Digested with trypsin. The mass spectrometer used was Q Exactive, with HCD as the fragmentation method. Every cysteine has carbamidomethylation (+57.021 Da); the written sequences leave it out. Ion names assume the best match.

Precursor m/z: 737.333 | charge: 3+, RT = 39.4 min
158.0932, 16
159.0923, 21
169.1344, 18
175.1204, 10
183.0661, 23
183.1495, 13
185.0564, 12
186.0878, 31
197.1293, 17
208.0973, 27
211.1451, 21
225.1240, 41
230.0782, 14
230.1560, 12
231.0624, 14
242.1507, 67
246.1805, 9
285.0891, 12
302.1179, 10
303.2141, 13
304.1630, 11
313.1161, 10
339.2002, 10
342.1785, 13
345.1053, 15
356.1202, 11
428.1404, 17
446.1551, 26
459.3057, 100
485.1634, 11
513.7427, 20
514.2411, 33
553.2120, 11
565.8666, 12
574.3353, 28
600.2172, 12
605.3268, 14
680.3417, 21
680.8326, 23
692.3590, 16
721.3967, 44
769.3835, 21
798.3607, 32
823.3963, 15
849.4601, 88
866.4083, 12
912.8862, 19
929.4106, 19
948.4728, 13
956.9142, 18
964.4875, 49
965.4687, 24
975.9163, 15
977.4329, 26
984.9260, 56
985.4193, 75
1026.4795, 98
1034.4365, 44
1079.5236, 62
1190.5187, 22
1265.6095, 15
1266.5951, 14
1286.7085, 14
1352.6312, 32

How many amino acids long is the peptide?
The peptide is 22 residues long.

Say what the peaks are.
303.2141 y2 +RK
459.3057 y4 +GV
230.1560 y4^2
574.3353 y5 +D
721.3967 y6 +F
849.4601 y8 +GA
964.4875 y9 +D
1079.5236 y10 +D
1265.6095 y11 +W
1352.6312 y12 +S
798.3607 y15^2 +GGE
912.8862 y18^2 +GGD
984.9260 y20^2 +GS
242.1507 b2 +LQ
975.9163 y20-H2O^2
225.1240 b2-NH3
158.0932 int(QG-CO)
186.0878 int(QG)
230.0782 int(GGD)
231.0624 int(DD)
159.0923 immonium W
985.4193 y20^2 13C

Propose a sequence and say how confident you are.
{"LQGSGGDGGESWDDGAFDGVRK": "99%"}

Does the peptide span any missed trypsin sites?
n = 1; after R21.

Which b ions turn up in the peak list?
b2.

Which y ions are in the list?
y2, y4, y5, y6, y8, y9, y10, y11, y12, y15, y18 and y20.